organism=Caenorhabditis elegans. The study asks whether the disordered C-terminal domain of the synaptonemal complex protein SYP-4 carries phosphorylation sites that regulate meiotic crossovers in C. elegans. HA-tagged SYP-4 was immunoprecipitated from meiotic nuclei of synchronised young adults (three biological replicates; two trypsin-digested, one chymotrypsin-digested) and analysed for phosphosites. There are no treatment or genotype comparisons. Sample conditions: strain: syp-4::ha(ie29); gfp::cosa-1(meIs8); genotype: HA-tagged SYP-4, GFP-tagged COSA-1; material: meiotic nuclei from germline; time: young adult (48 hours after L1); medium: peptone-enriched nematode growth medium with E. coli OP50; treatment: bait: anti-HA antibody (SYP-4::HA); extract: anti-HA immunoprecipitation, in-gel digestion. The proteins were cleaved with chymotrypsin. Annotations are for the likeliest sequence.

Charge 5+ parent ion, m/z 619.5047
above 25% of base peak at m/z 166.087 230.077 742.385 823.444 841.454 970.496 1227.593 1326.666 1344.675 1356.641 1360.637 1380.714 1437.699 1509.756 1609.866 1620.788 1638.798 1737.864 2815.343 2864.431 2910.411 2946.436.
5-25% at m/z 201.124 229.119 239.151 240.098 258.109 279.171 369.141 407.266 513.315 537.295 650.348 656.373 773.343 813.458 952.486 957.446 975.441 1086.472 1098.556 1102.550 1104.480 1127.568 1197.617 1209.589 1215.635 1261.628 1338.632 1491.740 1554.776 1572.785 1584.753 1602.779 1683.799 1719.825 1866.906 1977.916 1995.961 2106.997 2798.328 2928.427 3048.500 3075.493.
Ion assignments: 166.09 -> y1 +F, 279.17 -> y2 +L, 407.27 -> y3 +K, 650.35 -> y5 +DQ, 1380.71 -> y11, 1509.76 -> y12 +E, 1638.80 -> y13 +E, 1737.86 -> y14 +V, 1866.91 -> y15 +E, 1995.96 -> y16 +E, 2864.43 -> y23, 230.08 -> b2 +ND, 742.39 -> b6, 841.45 -> b7 +V, 970.50 -> b8 +E, 1098.56 -> b9 +Q, 1227.59 -> b10 +E, 1356.64 -> b11 +E, 1584.75 -> b13 +VE, 2815.34 -> b23, 2928.43 -> b24 +L, 1491.74 -> y12-H2O, 1620.79 -> y13-H2O, 2107.00 -> y17-NH3, 823.44 -> b7-H2O, 952.49 -> b8-H2O, 1209.59 -> b10-H2O, 1338.63 -> b11-H2O, 1437.70 -> b12-H2O, 2798.33 -> b23-NH3, 2910.41 -> b24-H2O, 813.46 -> a7, 201.12 -> internal VE-CO, 229.12 -> internal VE, 240.10 -> internal EQ-H2O, 258.11 -> internal EQ, 513.32 -> internal VREK
First choice: NDVREKVEQEEVEETERSEKDQKLF
Confidence: very strong
Share of listed intensity explained: 70%; Cleavages seen: 14 of 24; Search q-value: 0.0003; From protein: Small ribosomal subunit protein mS31 (mrps-31, Q09261); Taxon: Caenorhabditis elegans; Precursor neutral mass: 3092.487 Da; Order not fixed by the main ion series: N1-D2, V3-K6, T15-K20, D21-Q22